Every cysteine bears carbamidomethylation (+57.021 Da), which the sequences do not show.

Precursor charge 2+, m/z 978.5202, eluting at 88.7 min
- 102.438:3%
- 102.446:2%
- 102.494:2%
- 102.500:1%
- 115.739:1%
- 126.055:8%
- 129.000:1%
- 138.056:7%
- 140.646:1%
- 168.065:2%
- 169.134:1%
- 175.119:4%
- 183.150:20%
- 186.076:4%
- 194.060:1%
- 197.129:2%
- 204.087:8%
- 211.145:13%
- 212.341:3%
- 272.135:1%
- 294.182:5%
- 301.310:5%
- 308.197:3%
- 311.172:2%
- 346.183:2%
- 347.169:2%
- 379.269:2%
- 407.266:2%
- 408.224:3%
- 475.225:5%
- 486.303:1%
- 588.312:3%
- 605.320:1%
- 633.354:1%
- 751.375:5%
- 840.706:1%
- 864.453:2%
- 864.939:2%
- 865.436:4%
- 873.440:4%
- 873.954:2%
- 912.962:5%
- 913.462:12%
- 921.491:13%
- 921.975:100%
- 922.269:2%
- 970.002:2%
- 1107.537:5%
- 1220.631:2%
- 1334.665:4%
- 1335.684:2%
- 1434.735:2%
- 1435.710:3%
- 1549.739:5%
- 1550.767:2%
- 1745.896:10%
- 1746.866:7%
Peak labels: 175.119 [y1], 347.169 [y3], 475.225 [y4], 588.312 [y5], 751.375 [y6], 864.453 [y7], 1107.537 [y9], 1220.631 [y10], 1334.665 [y11], 1435.710 [y12], 1549.739 [y13], 1745.896 [y15], 873.440 [y15^2], 921.975 [y16^2], 211.145 [b2], 308.197 [b3], 407.266 [b4], 272.135 [y2-H2O], 864.939 [y15-NH3^2], 912.962 [y16-H2O^2], 913.462 [y16-NH3^2], 605.320 [b6-NH3], 183.150 [a2], 379.269 [a4], 970.002 [parent-NH3^2], 169.134 [int PV-CO], 197.129 [int PV], 294.182 [int PPV], 311.172 [int PVN], 408.224 [int PPVN], 865.436 [y15-NH3^2 13C]
Candidates:
1) IPPVNTNLENLYLQGN(+0.98)R [55%]
2) IPPVNTNLENLYLQ(+0.98)GNR [40%]
Source protein: Fibromodulin (FMOD, Q06828) | Protein's organism: Homo sapiens | Neutral mass: 1955.026 Da

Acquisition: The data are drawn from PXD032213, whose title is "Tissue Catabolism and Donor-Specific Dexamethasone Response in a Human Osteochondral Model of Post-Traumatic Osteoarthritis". Source species: Homo sapiens. Experimental condition: material: articular cartilage; clinical group: normal (Collins grade 0-1); treatment: no treatment; time: 21 days culture; medium: low-glucose phenol red-free DMEM. Proteins were subjected to digestion with trypsin. For these measurements the instrument was Q Exactive HF-X and fragmentation was done by HCD.